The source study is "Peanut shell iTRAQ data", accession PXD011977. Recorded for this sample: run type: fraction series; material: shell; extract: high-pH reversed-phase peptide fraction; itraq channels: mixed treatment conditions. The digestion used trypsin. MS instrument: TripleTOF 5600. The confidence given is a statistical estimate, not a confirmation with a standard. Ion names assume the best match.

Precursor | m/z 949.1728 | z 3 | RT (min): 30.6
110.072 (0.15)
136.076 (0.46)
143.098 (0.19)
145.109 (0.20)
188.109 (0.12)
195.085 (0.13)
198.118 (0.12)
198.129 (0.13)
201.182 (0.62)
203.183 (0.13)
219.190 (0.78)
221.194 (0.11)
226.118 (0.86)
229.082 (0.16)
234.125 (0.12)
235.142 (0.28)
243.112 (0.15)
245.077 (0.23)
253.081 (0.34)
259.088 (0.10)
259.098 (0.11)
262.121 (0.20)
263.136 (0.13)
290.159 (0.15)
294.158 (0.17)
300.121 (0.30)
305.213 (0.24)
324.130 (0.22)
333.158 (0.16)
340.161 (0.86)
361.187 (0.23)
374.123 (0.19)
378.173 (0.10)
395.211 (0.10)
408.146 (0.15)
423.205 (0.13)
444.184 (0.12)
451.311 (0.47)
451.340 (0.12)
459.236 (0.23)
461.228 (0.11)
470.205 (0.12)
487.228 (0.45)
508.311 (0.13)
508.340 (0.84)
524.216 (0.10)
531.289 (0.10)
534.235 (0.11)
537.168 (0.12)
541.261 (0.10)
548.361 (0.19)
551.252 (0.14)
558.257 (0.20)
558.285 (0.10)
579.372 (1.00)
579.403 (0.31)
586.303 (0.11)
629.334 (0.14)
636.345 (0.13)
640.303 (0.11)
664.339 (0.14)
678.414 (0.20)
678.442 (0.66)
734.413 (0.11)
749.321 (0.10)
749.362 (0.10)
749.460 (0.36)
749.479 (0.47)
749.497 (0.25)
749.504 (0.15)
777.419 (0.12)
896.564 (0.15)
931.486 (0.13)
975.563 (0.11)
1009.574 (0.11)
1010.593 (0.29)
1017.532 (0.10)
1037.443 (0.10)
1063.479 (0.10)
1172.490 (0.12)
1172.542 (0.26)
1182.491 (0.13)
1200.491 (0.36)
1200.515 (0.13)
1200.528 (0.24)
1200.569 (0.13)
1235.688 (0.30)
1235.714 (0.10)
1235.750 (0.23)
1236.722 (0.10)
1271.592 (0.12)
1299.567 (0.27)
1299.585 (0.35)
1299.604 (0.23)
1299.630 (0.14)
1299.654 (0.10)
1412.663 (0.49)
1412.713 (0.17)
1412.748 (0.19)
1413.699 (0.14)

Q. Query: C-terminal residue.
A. Residue: lysine (K).

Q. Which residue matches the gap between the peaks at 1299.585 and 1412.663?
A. Taking the difference yields 113.078, in agreement with leucine or isoleucine (L/I), residue mass 113.084.

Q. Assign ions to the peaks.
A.
  579.372 y3
  340.161 internal PQN
  508.340 y2
  678.442 y4
  1412.663 b12
  451.311 y1
  749.479 y5
  136.076 immonium Y
  487.228 internal PQNF
  1299.585 b11
  1010.593 y7
  235.142 a2
  305.213 intact tag
  324.130 internal EGH
  294.158 internal GHV
  333.158 internal NFA
  110.072 immonium H
  896.564 y6
  1200.515 b10
  1182.491 b10-H2O
  263.136 b2
  1271.592 a11
  749.321 b6
  1236.722 y9 M+1
  1235.714 y9
  378.173 b3
  1063.479 b9

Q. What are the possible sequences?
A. VYDEELQEGHVLVVPQNFAVAGK(itraq8) (99%)

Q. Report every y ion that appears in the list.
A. y1, y2, y3, y4, y5, y6, y7 and y9.

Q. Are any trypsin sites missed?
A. None were missed.